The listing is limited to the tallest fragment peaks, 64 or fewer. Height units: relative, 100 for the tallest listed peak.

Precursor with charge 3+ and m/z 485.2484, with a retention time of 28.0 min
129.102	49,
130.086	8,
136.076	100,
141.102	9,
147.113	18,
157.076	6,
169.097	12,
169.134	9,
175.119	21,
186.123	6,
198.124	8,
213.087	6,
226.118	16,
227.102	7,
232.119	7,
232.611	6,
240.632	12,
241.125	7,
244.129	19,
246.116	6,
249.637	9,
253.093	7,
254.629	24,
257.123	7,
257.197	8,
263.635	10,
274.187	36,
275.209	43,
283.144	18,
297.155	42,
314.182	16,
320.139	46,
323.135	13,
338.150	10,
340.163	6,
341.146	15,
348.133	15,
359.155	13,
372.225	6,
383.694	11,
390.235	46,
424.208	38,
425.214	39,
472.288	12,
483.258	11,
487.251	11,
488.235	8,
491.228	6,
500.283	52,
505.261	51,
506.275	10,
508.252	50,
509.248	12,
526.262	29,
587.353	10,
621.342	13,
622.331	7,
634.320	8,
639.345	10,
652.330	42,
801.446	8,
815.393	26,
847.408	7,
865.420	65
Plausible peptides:
- PAQQTLYFDDKK: 0.99
Molecular formula: C66H100N16O21
Share of listed intensity explained: 53%
Bonds covered: 10 of 11
Protein: Cell adhesion molecule 2 (CADM2, Q8N3J6)
Precursor neutral mass: 1452.723 Da
Order not shown by the fragments: P1-A2
What each peak is:
m/z 129.10: y1-H2O
m/z 130.09: y1-NH3
m/z 136.08: Imm-Y
m/z 141.10: a2
m/z 147.11: y1
m/z 169.10: b2
m/z 244.13: y4-H2O^2
m/z 257.12: internal QQ
m/z 257.20: y2-H2O
m/z 275.21: y2
m/z 297.16: b3
m/z 359.16: internal DDK
m/z 372.23: y3-H2O
m/z 390.24: y3
m/z 425.21: b4
m/z 487.25: y4-H2O
m/z 488.24: y4-NH3
m/z 505.26: y4
m/z 508.25: b5-H2O
m/z 526.26: b5
m/z 621.34: b6-H2O
m/z 634.32: y5-H2O
m/z 639.35: b6
m/z 652.33: y5
m/z 815.39: y6

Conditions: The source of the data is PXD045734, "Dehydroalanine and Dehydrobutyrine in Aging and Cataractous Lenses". The analysed material came from Homo sapiens. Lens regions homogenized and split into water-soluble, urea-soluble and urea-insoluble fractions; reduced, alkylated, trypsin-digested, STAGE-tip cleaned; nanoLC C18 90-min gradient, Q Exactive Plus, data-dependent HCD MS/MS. Recorded for this sample: material: lens fiber cells; extract: urea-insoluble fraction. Enzyme: trypsin. Peptides were fragmented with HCD.